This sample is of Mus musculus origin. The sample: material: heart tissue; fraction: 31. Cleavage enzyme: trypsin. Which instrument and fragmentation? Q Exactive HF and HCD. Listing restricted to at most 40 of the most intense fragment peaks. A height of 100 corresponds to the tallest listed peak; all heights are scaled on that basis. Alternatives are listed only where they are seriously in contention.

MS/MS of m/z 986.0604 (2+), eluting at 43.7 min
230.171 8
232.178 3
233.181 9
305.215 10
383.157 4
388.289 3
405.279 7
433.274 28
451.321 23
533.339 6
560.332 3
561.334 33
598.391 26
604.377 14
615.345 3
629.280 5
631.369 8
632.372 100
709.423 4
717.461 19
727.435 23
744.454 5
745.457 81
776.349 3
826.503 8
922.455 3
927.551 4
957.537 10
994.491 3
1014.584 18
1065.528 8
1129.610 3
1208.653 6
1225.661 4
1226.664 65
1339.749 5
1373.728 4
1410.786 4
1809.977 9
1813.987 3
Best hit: [TMTpro]-QQAIPDSTVEFK[TMTpro]
ID confidence: confident, 99%
Chemical formula: C76[13C]14H145N17[15N]4O27
Theoretical neutral mass: 1970.0970 Da
Explained intensity: 87%
Backbone bonds with an ion: 11 of 11
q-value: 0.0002
Taxon: Mus musculus
Measured neutral mass: 1970.106 Da
Fragment ions:
- y1+, 451.321
- y2+, 598.391
- y3+, 727.435
- y4+, 826.503
- y5+, 927.551
- y6+, 1014.584
- y7+, 1129.610
- y8+, 1226.664
- y9+, 1339.749
- y10+, 1410.786
- b1+, 433.274
- b2+, 561.334
- b3+, 632.372
- b4+, 745.457
- b6+, 957.537
- b10+, 1373.728
- y3-H2O+, 709.423
- y8-H2O+, 1208.653
- b3-NH3+, 615.345
- a1+, 405.279
- a2+, 533.339
- a3+, 604.377
- a4+, 717.461
- PDSTVE internal, 629.280
- tag ion, 305.215